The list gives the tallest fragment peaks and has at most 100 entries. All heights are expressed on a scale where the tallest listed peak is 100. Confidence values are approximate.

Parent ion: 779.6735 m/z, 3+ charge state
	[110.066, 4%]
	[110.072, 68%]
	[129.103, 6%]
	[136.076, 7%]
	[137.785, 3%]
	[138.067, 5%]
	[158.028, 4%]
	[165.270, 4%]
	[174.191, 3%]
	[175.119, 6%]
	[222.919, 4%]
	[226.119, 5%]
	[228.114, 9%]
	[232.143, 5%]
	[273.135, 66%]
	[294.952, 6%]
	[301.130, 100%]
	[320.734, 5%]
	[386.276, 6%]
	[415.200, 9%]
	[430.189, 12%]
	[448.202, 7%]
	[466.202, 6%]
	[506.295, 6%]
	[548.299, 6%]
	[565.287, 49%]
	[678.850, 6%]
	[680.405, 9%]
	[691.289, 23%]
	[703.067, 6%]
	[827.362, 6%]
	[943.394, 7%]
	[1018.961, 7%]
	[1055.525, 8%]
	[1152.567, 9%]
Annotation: 175.119: y1+ | 232.143: y2+ | 565.287: y4+ | 827.362: y6+ | 1018.961: y16++ | 301.130: b2+ | 448.202: b3+ | 691.289: b5+ | 430.189: b3-H2O+ | 273.135: a2+ | 110.072: imm(H) | 136.076: imm(Y)
Interpretation: HYFNEIGQYDKDM[+15.9949]DFWGR (confidence 90%)
Calculated mass: 2335.9957 Da
Precursor neutral mass: 2335.999 Da

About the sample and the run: Biological source: Homo sapiens. Peptides were generated by digestion with trypsin. Precursors were fragmented using HCD.